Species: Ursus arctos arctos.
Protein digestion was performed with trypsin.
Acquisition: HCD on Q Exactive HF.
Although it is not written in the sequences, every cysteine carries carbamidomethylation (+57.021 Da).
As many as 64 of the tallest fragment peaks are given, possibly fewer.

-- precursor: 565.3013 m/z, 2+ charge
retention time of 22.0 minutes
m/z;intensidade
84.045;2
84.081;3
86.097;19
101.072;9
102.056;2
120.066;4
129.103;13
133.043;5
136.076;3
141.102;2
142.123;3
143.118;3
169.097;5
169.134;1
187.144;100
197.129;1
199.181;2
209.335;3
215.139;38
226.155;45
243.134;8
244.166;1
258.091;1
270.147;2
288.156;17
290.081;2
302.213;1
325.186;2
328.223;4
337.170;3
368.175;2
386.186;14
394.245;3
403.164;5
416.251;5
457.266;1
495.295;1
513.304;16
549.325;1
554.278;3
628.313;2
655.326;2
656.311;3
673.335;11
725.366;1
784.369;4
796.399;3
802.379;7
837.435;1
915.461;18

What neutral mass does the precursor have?
1128.588 Da, where the mass equals 2 times (m/z − 1.00728).

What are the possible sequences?
1) TILECPKPAT, near certain, 99%

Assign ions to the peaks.
84.045 E-H2O immonium; 84.081 K-NH3 immonium; 86.097 L/I immonium; 102.056 y1-H2O; 120.066 y1; 133.043 C(cam) immonium; 141.102 PA-CO internal; 169.097 PA internal; 187.144 a2; 197.129 b2-H2O; 215.139 b2; 226.155 PK internal; 243.134 LE internal; 258.091 CP internal; 270.147 y3-H2O; 288.156 y3; 290.081 EC internal; 328.223 b3; 337.170 y6^2+; 386.186 CPK internal; 394.245 PKPA internal; 403.164 LEC internal; 416.251 y4; 457.266 b4; 495.295 y5-H2O; 513.304 y5; 655.326 y6-H2O; 656.311 y6-NH3; 673.335 y6; 784.369 y7-H2O; 802.379 y7; 915.461 y8

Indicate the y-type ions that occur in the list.
y1, y3, y4, y5, y6, y7 and y8.